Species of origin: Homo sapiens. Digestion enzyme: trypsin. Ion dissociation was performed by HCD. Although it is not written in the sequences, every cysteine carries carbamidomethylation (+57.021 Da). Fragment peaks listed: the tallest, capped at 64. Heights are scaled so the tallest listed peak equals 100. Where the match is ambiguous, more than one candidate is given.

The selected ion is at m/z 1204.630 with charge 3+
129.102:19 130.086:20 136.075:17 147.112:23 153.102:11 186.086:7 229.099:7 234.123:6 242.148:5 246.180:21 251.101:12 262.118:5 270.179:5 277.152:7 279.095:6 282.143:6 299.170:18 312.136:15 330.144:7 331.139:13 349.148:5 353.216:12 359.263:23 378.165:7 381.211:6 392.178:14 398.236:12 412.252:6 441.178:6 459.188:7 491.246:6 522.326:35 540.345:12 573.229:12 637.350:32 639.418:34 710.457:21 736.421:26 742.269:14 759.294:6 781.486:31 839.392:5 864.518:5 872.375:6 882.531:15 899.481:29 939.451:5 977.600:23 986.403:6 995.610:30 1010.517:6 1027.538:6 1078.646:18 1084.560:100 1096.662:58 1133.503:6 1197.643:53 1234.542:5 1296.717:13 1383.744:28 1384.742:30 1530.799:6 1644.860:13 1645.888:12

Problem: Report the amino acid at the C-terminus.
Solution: K = lysine.

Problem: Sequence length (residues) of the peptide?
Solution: Length: 33 residues.

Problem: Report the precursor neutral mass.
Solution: It comes to 3610.868 Da, via (m/z − 1.00728) × 3.

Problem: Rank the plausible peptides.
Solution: KLQGLVAATITPMTENGEINFSVIGQYVDYLVK (99%)

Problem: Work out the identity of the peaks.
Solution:
ion	m/z
y9	1084.560
b11	1096.662
y10	1197.643
y4	522.326
b6	639.418
y5	637.350
b8	781.486
b10	995.610
y12+i	1384.742
y7	899.481
y12	1383.744
y6	736.421
b10-18	977.600
y1	147.112
y3	359.263
b7	710.457
y2	246.180
y1-17	130.086
y1-18	129.102
internal-LQG	299.170
b11-18	1078.646
imm(Y)	136.075
internal-TPM-18	312.136
b9	882.531
internal-DYL	392.178
internal-NFS-18	331.139
y11	1296.717
y14	1644.860
b5	540.345
internal-PMTEN	573.229
internal-DY-28	251.101
internal-QGLV	398.236
b3-17	353.216
internal-TPM	330.144
internal-PMTE	459.188
internal-PM	229.099
internal-YVD	378.165
internal-YL	277.152
internal-QG	186.086
internal-DY	279.095
y13	1530.799
internal-NF-28	234.123
internal-VDYL	491.246
y8-17	1010.517
y8	1027.538
internal-LQGL	412.252
b9-18	864.518
internal-NFS	349.148
internal-LQ	242.148
internal-NF	262.118
internal-GLV	270.179

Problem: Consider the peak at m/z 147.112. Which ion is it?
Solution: m/z 147.112, ion y1, the last residue (K), charge 1+.